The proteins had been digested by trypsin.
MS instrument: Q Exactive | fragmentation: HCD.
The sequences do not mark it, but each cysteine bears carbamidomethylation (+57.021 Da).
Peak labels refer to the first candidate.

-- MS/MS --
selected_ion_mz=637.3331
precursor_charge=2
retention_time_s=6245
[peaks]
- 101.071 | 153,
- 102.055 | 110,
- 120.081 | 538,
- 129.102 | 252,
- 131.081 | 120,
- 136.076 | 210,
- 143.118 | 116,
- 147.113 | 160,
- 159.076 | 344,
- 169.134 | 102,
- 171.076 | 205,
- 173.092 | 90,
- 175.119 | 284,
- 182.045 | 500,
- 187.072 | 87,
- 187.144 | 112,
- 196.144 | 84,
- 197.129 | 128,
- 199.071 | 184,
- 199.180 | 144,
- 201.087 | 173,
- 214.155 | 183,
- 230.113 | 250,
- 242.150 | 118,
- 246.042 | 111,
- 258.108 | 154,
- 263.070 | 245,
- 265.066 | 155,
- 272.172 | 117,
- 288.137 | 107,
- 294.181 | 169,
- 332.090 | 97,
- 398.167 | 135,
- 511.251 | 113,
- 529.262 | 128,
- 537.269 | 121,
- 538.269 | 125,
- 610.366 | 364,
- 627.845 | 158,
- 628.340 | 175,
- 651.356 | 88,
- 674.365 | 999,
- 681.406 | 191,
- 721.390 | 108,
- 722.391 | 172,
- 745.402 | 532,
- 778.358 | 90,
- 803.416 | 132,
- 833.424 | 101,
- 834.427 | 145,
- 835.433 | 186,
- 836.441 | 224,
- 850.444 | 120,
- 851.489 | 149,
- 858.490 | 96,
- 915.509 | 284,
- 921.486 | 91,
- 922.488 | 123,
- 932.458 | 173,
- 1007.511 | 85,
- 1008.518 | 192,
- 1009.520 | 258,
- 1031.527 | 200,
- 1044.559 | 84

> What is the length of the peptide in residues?
It contains 13 residues.

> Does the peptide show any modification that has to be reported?
Reportable modification: yes; oxidation on M11.

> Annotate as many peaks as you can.
y1 +R: 175.12
y6: 674.37
y7 +A: 745.40
y8 +L: 858.49
y9 +G: 915.51
y10 +E: 1044.56
b2 +SA: 159.08
b3 +A: 230.11
b6 +EGL: 529.26
y6-CH4SO: 610.37
y7-CH4SO: 681.41
b5-H2O: 398.17
b6-H2O: 511.25
a2: 131.08
GLA internal: 242.15
AEG internal: 258.11
imm E: 102.06

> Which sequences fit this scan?
SAAEGLAPALM(ox)AR
How sure: 99%

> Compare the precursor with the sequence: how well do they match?
The m/z calculates to 637.3321, so the error is +1.6 ppm.

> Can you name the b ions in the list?
b2, b3 and b6.

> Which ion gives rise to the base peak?
At m/z 674.365 the ion is y6, which denotes the last 6 residues (PALMAR), charge 1+.